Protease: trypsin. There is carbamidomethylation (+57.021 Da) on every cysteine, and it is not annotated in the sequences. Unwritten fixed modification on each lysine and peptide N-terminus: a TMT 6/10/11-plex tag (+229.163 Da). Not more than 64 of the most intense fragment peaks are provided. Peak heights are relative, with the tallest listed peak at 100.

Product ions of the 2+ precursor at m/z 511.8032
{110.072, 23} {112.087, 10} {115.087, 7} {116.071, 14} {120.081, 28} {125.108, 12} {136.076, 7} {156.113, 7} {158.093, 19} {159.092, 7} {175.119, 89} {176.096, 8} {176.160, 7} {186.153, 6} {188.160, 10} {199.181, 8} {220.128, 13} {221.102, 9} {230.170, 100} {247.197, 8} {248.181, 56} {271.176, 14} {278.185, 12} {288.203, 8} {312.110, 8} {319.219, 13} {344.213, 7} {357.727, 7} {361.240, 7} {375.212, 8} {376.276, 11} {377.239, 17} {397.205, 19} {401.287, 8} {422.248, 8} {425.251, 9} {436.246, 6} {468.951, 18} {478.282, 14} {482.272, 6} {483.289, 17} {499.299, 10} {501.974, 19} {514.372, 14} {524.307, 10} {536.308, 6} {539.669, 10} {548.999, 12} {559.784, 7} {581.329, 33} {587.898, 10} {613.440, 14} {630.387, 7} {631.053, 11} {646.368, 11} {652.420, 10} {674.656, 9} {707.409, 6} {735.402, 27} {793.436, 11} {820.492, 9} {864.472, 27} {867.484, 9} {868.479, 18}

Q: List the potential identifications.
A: FFGPGLR
Estimated probability: 99%
Lower-ranked matches: none close

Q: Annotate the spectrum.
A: 112.087 immonium R-NH3, 120.081 immonium F, 158.093 y1-NH3, 175.119 y1, 230.170 whole tag, 271.176 y2-NH3, 288.203 y2, 377.239 b1, 425.251 y4-NH3, 482.272 y5-NH3, 499.299 y5, 524.307 b2, 581.329 b3, 646.368 y6, 707.409 a5, 735.402 b5

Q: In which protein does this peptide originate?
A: DUF2854 domain-containing protein (Synpcc7942_1497, Q31N42), residues 155 to 161.